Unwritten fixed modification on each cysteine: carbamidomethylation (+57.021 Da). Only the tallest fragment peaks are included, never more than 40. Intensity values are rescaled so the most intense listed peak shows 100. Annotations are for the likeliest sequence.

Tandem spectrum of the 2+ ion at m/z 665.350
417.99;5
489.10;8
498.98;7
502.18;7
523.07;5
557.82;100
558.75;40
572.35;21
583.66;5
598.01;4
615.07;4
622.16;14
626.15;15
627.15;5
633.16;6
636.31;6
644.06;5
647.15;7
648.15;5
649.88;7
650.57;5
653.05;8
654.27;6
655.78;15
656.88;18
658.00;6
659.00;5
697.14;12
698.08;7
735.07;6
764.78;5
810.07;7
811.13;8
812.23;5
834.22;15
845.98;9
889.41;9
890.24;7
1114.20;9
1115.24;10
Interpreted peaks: 417.99 y(4); 489.10 y(5) +A; 626.15 y(6) +H; 697.14 y(7) +A; 572.35 y(11) 2+; 622.16 y(12) 2+ +V; 633.16 b(6); 502.18 b(5)-H2O; 615.07 b(6)-H2O; 627.15 y(6) M+1; 698.08 y(7) M+1
Possible identities:
* SVFDALAHAVSGR (secure, 99%)
Modifications: none | Calculated mass: 1328.6837 Da | Backbone bonds with an ion: 6 of 12 | Observed mass: 1328.685 Da | Stretches of unproven order: F3-L6, V10-R13

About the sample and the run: For digestion, trypsin was used. Fragment ions were generated by CID. Expect fragment mass errors of up to 0.5 m/z.